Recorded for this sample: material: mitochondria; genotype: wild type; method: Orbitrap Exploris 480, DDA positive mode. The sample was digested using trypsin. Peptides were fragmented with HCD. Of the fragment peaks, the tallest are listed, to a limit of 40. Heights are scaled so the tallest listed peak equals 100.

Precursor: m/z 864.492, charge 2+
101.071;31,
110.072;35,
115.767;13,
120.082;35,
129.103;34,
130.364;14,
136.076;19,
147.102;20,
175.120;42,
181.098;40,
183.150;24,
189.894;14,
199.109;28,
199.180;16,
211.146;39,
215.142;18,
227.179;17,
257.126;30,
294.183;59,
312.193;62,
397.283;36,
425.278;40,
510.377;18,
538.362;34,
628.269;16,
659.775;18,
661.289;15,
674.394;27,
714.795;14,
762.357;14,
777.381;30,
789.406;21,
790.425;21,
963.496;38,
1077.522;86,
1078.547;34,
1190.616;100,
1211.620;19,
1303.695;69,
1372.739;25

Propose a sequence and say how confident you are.
PTLILLNVSPQDYVR [secure]

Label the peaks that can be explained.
[(101.071, "Q immonium"), (136.076, "Y immonium"), (175.120, "y1"), (181.098, "b2-H2O"), (199.109, "b2"), (294.183, "b3-H2O"), (312.193, "b3"), (397.283, "a4"), (425.278, "b4"), (538.362, "b5"), (777.381, "y6"), (963.496, "y8"), (1077.522, "y9"), (1190.616, "y10"), (1303.695, "y11")]

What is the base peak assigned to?
What appears at m/z 1190.616 is y10, namely the last 10 residues (LNVSPQDYVR), charge 1+.

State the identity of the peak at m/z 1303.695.
m/z 1303.695 is y11: the last 11 residues (LLNVSPQDYVR), charge 1+.

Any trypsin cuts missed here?
Zero missed sites.